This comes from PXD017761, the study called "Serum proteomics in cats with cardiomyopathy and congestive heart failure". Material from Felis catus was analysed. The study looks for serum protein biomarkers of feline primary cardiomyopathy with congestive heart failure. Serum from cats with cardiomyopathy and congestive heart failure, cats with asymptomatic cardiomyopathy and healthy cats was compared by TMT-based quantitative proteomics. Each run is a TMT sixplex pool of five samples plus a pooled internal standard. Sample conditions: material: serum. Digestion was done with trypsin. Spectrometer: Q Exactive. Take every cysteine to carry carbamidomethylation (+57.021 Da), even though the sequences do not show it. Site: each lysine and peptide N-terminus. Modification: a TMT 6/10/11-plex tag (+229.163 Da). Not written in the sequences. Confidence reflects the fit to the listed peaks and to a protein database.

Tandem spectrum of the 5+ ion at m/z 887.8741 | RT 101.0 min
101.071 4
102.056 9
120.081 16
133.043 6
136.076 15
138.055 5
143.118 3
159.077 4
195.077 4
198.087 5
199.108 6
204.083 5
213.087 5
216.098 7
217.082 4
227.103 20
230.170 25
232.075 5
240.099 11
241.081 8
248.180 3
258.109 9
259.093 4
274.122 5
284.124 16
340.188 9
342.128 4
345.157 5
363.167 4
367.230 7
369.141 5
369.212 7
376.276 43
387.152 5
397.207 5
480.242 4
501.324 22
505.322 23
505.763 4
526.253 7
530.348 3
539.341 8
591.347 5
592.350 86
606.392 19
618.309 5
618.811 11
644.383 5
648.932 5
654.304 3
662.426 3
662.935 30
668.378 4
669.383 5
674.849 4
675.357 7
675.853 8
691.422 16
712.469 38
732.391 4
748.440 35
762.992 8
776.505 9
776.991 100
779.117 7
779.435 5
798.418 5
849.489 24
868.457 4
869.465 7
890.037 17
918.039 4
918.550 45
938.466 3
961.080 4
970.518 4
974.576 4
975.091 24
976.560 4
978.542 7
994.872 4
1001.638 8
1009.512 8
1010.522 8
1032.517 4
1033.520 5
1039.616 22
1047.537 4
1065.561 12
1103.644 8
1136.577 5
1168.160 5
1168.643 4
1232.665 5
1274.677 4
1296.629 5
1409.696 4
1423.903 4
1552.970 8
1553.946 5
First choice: DTVVKPLLVEPEGIEQEETFNTVLCASETGVSEK (almost certain)
Modifications: only the fixed ones
Formula: C186[13C]12H323N42[15N]3O66S
Theoretical neutral mass: 4434.3336 Da
From protein: Pregnancy zone protein-like (PZP, A0ABI7YCX2)
Residues: 904-937
Order not fixed by the main ion series: D1-V4, P6-L7, P11-E12, E18-L24, C25-A26, S27-E28
Identified fragments: 776.991 (b10^2), 592.350 (y3), 918.550 (b13^2), 376.276 (y1), 712.469 (b9^2), 748.440 (y5), 662.935 (b8^2), 230.170 (cleaved tag), 975.091 (b14^2), 849.489 (y6), 505.322 (y2), 501.324 (b5^2), 1039.616 (b15^2), 227.103 (int. EP), 606.392 (b7^2), 890.037 (b12^2), 120.081 (imm F), 691.422 (y4), 284.124 (int. PEG), 1065.561 (y8), 240.099 (int. EQ-H2O), 258.109 (int. EQ), 102.056 (imm E), 1103.644 (b16^2), 241.081 (int. EE-H2O), 1552.970 (b10), 1001.638 (b5), 526.253 (int. PEGIE), 216.098 (int. NT), 133.043 (imm C(cam)), 199.108 (int. EP-CO), 232.075 (int. CA), 345.157 (int. LCA), 1168.160 (b17^2), 1296.629 (y10), 644.383 (b4), 274.122 (int. LC), 369.141 (int. EQE-H2O), 198.087 (int. NT-H2O), 397.207 (int. PEGI), 387.152 (int. EQE), 101.071 (imm Q), 259.093 (int. EE), 159.077 (int. AS), 363.167 (int. TFN), 217.082 (int. SE)